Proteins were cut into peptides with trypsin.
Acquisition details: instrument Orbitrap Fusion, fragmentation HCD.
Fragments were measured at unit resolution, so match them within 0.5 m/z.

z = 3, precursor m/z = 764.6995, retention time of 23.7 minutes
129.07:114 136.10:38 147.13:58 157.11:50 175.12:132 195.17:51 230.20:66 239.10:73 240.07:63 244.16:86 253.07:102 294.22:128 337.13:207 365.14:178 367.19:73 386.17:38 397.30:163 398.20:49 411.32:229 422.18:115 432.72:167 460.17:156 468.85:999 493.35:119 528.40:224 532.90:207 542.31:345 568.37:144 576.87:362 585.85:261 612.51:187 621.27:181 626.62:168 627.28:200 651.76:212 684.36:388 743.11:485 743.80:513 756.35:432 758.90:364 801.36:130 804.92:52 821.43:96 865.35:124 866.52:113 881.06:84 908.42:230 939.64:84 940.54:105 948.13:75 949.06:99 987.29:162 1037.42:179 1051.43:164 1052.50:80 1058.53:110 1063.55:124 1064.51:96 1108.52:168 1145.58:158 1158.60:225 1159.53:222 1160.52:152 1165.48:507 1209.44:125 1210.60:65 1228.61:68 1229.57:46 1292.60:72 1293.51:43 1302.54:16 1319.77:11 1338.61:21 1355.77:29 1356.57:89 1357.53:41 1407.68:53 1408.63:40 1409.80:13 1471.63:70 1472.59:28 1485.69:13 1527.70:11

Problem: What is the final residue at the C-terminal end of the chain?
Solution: K (lysine).

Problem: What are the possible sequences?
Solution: RQTLGQHDFSAGEGLYTHM[Oxidation]K (99%)

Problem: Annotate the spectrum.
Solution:
b8²⁺	468.85
b14²⁺	743.11
b6	684.36
p-H2O³⁺	758.90
b10-H2O²⁺	576.87
b9²⁺	542.31
b10²⁺	585.85
a8	908.42
b7²⁺	411.32
a5	528.40
b11-H2O²⁺	612.51
b11²⁺	621.27
y9	1051.43
y2	294.22
y11	1209.44
y7	865.35
a1 or y1-H2O	129.07
b7	821.43
y12	1356.57
b16²⁺	881.06
y9 M+1	1052.50
y13	1471.63
y11 M+1	1210.60
y1	147.13
y14²⁺	804.92
y12 M+1	1357.53
Imm-Y	136.10
b3	386.17
y13 M+1	1472.59
y12-H2O	1338.61

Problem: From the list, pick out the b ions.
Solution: b3, b6, b7, b8, b9, b10, b11, b14 and b16.

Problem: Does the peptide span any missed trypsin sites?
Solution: Missed after R1; count 1.

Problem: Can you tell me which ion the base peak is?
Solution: m/z 468.85 is identified as b8²⁺, representing the first 8 residues (RQTLGQHD), charge 2+.